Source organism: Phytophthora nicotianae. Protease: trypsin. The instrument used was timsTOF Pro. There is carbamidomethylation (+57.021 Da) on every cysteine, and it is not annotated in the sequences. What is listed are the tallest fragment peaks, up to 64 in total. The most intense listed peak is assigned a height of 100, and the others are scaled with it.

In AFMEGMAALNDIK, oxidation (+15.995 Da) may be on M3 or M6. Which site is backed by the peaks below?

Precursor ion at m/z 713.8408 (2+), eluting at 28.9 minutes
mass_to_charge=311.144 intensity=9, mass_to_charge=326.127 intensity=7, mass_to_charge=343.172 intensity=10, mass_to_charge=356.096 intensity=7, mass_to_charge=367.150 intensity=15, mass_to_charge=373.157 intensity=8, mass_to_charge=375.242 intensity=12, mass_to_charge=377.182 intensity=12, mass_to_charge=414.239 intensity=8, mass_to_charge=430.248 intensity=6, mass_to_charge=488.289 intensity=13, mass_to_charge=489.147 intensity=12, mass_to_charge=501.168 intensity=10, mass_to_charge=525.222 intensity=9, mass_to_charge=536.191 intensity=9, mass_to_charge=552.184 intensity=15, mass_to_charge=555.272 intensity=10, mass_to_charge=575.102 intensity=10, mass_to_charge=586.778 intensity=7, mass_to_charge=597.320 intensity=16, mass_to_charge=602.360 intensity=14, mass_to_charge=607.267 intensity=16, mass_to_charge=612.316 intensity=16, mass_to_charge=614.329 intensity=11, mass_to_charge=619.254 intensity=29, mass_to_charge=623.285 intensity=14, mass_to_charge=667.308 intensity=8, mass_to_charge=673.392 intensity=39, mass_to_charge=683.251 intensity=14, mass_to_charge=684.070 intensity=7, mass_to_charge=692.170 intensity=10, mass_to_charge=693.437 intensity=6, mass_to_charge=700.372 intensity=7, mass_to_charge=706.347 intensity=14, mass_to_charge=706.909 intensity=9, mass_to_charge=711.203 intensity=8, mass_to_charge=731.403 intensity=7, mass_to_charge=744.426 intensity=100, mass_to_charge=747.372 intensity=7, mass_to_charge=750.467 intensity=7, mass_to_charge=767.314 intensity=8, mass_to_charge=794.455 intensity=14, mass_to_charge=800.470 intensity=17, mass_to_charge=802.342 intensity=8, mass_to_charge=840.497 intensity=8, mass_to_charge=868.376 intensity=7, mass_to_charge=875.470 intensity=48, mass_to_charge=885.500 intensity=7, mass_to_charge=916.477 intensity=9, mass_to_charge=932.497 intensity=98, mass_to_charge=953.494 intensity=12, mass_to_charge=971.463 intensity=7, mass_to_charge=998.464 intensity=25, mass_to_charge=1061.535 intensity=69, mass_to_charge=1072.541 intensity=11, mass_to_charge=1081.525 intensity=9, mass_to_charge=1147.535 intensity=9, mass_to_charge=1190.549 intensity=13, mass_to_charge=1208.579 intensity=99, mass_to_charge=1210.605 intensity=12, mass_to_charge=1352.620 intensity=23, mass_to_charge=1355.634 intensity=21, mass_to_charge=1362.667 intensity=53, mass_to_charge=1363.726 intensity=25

Modification site M3, peptide AFM[Oxidation]EGMAALNDIK. The signal assigned to y8 at 875.470, y9 at 932.497 and y10 at 1061.535 is compatible with M3 and not with M6.

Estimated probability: 0.99
Labelled peaks: 602.360 y5, 619.254 b6-CH4SO, 673.392 y6, 683.251 b6, 744.426 y7, 875.470 y8, 932.497 y9, 1061.535 y10, 1190.549 y11-H2O, 1208.579 y11, 1355.634 y12